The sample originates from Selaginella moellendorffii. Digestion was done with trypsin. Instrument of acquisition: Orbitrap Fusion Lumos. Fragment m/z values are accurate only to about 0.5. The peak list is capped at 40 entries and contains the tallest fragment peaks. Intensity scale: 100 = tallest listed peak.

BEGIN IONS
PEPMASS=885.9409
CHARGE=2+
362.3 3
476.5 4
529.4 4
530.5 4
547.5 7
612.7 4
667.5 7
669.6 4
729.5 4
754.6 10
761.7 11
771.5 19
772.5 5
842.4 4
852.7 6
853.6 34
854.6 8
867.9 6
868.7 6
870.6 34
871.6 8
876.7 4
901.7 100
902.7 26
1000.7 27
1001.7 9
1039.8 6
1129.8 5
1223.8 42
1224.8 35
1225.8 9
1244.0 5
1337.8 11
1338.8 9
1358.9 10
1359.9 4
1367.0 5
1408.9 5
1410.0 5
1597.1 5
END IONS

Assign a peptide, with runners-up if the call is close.
DVVVDNEVPQEAAMVR (99%)

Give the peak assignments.
476.5 [y_4] | 529.4 [y_5-H2O] | 530.5 [y_5-NH3] | 547.5 [y_5] | 729.5 [y_13 2+] | 754.6 [b_7-NH3] | 771.5 [b_7] | 772.5 [b_7 iso1] | 852.7 [b_8-H2O] | 853.6 [b_8-NH3] | 854.6 [b_8-NH3 iso1] | 870.6 [b_8] | 871.6 [b_8 iso1] | 901.7 [y_8] | 902.7 [y_8 iso1] | 1000.7 [y_9] | 1001.7 [y_9 iso1] | 1129.8 [y_10] | 1358.9 [y_12] | 1359.9 [y_12 iso1] | 1367.0 [b_13] | 1597.1 [b_15]

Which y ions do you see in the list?
y4, y5, y8, y9, y10, y12 and y13.